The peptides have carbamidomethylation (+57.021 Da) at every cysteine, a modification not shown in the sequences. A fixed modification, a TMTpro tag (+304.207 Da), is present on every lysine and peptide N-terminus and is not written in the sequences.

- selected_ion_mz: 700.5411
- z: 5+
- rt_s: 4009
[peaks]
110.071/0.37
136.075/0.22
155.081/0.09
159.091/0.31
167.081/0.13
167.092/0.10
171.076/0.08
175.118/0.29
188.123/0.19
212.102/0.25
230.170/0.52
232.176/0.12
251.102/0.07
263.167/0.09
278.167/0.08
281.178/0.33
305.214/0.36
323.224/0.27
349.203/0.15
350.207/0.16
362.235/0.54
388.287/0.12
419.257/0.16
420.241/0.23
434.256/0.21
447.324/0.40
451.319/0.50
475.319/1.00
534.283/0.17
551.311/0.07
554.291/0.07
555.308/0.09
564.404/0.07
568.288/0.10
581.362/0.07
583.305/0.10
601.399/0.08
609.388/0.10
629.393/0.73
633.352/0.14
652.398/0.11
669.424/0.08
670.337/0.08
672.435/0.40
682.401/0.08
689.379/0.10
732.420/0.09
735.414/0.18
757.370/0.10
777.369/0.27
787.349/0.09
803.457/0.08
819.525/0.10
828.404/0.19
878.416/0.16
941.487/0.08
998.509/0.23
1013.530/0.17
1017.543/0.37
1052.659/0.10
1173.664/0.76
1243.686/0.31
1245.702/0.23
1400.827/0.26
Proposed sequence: NDQDTWDYTNPNLSGQGDPGSNPNKR, probability 0.60 / another sequence or form, probability 0.40
Labelled peaks:
mz,ion
175.12,y1
1173.66,y8
419.26,b1
534.28,b2
777.37,b4
878.42,b5
136.08,imm Y
159.09,imm W
305.21,cleaved tag

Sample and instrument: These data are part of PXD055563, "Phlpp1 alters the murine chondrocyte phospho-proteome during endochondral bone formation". The sample is from Mus musculus. Recorded for this sample: material: chondrocytes; extract: total protein (unenriched); fraction: 06. Protease: trypsin. What were the spectra measured on? Orbitrap Fusion Lumos.